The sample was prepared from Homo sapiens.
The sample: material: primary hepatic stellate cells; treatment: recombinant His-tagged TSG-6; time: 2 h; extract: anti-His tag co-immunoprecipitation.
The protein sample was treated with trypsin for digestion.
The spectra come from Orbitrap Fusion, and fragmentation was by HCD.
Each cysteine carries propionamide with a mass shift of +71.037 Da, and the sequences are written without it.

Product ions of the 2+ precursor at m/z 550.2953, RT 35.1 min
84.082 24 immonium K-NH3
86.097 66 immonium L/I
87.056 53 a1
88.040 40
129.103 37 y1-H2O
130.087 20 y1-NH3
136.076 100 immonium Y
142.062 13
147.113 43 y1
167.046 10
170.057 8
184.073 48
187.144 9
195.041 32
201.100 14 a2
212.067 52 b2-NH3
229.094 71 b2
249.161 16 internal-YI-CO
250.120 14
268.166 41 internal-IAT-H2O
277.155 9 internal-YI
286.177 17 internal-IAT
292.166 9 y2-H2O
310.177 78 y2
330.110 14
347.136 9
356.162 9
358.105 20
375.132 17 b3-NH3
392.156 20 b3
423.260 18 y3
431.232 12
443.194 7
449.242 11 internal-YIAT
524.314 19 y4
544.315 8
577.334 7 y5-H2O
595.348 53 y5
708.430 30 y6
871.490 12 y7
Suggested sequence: NNYIATIYK
Posterior probability: 99%
Monoisotopic mass: 1098.5710 Da
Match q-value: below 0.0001
From protein: Phospholipid phosphatase 1 (PLPP1, O14494)
Position in protein: 92-100
Protein's organism: Homo sapiens
Measured neutral mass: 1098.576 Da